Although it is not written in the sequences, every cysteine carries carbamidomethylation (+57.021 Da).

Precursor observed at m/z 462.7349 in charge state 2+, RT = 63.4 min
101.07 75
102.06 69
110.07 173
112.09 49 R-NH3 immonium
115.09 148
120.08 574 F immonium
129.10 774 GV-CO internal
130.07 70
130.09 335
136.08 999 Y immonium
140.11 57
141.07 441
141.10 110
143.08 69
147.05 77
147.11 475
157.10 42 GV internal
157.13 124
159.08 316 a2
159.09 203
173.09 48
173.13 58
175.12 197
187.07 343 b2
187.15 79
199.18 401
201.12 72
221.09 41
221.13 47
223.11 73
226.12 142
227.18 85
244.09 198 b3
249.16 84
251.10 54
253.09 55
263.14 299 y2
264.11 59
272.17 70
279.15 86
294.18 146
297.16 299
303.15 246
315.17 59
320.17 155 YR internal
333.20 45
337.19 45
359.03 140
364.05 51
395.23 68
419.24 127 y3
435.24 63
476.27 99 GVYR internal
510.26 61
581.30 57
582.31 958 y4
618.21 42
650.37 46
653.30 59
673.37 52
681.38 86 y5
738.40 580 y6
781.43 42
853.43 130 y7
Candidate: ADGVYRPF
Estimated probability: 99%
Next best: none close
Elemental formula: C43H61N11O12 | Theoretical neutral mass: 923.4501 Da | Mass error: +5.5 ppm | Bond coverage: 6 of 7 | Precursor neutral mass: 923.455 Da | Peptide ends: one end was not made by the enzyme | Order not fixed by the main ion series: P7-F8

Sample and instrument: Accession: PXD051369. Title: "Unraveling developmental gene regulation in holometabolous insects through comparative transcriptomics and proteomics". Organism(s): Bombyx mori. Experimental condition: material: whole animal; time: egg, freshly laid (white); stage: egg. Proteins were subjected to digestion with trypsin. Instrument and fragmentation method: Orbitrap Exploris 480, HCD.